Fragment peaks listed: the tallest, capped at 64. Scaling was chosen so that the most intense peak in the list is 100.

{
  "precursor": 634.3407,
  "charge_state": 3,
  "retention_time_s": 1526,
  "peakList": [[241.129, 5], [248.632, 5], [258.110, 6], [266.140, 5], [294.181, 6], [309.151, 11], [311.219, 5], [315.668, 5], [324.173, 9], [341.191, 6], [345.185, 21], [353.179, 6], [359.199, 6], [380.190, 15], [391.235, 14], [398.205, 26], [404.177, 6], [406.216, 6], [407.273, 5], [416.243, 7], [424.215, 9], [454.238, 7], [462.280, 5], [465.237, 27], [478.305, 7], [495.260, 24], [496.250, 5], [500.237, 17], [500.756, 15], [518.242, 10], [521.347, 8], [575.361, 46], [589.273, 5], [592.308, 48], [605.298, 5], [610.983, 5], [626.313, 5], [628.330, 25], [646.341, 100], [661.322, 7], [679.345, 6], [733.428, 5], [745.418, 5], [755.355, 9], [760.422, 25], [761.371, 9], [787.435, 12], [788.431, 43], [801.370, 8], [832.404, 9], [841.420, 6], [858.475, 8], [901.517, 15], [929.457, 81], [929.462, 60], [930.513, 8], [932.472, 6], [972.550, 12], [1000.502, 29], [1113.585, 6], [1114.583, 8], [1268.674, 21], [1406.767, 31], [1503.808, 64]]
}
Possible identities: {"APASAPPPVLAPADPHAGHK": 0.98}
Modified residues: none
Elemental formula: C86H133N25O24
Monoisotopic mass: 1899.9955 Da
Error: +2.5 ppm
Share of listed intensity explained: 68%
Bonds covered: 10 of 19
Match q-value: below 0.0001
Protein: Copper resistance protein B (CCNA_01016, A0A0H3C699)
Position in protein: 34-53
Measured neutral mass: 1900.000 Da
Residues whose order the peaks leave open: A1-A5, P8-V9, P15-A17, G18-K20
Annotation: y6 (646.341), y9 (929.457), y15 (1503.808), b7 (592.308), int. PPPVLA (575.361), b9 (788.431), y14 (1406.767), y10 (1000.502), y9(2+) (465.237), b5 (398.205), p-H2O(3+) (628.330), b6 (495.260), int. PHAGH (500.237), y10(2+) (500.756), b5-H2O (380.190), b10 (901.517), int. PPPV (391.235), b11 (972.550), b4-H2O (309.151), y7 (761.371), y8 (832.404), y3-NH3 (324.173), y11 isotope (1114.583), int. PPVLA (478.305), y3 (341.191), y11 (1113.585), int. PPV (294.181), int. PADPHA (589.273)

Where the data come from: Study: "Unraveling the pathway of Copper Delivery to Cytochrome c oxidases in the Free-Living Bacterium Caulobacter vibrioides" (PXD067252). Taxon: Caulobacter vibrioides NA1000. Digestion of the proteins employed trypsin. Instrument | timsTOF Pro.